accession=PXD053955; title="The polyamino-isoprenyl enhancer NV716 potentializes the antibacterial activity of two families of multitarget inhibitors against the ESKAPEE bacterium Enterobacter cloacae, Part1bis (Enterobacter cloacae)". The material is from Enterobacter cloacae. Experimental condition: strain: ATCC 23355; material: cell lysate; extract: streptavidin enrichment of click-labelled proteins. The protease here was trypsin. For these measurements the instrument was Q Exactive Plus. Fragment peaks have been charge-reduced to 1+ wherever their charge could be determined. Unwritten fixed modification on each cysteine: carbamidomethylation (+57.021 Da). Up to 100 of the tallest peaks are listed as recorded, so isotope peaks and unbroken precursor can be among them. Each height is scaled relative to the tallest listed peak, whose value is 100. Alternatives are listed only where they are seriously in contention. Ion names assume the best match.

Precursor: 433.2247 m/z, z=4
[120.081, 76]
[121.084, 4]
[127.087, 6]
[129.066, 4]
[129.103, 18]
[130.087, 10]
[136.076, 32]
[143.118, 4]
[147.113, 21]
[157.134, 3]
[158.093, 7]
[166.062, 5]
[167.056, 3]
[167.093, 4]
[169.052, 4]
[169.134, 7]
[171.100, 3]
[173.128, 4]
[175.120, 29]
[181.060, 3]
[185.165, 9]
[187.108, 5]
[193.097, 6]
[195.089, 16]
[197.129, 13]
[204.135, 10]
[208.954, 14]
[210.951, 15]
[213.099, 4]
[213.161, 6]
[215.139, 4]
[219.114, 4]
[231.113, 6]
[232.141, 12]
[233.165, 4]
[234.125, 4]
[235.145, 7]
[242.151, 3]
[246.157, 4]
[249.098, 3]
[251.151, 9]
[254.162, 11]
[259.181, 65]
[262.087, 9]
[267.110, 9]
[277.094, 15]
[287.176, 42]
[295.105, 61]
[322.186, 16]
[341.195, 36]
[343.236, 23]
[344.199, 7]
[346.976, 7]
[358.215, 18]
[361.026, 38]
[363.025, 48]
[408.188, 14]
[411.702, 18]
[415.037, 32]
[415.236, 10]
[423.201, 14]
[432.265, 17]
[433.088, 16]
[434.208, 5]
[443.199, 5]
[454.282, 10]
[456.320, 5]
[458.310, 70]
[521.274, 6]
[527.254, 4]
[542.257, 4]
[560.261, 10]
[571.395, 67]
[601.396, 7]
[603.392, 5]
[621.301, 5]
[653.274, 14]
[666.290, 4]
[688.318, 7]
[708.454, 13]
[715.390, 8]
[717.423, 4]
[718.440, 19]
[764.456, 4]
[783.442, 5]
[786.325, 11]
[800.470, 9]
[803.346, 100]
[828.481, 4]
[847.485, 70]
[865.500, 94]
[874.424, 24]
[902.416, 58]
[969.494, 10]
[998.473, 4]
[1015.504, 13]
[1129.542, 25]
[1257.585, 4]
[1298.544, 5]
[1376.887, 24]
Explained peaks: {"147.113": "y1", "204.135": "y2", "341.195": "y3", "171.100": "y3 2+", "454.282": "y4", "715.390": "y6", "828.481": "y7", "195.089": "b2", "423.201": "b4", "560.261": "b5", "688.318": "b6", "803.346": "b7", "902.416": "b8", "1015.504": "b9", "1129.542": "b10", "129.103": "y1-H2O", "130.087": "y1-NH3", "187.108": "y2-NH3", "542.257": "b5-H2O", "786.325": "b7-NH3", "443.199": "b8-NH3 2+", "998.473": "b9-NH3", "167.093": "a2", "874.424": "a8", "120.081": "F immonium", "121.084": "F immonium isotope"}
Leading candidate: HGIDHQDVLNFIHGK (99%)
Modifications: none
Calculated mass: 1728.8696 Da
Precursor mass error: +0.1 ppm
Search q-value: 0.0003
Precursor neutral mass: 1728.870 Da
Residues whose order the peaks leave open: H1-G2, I3-D4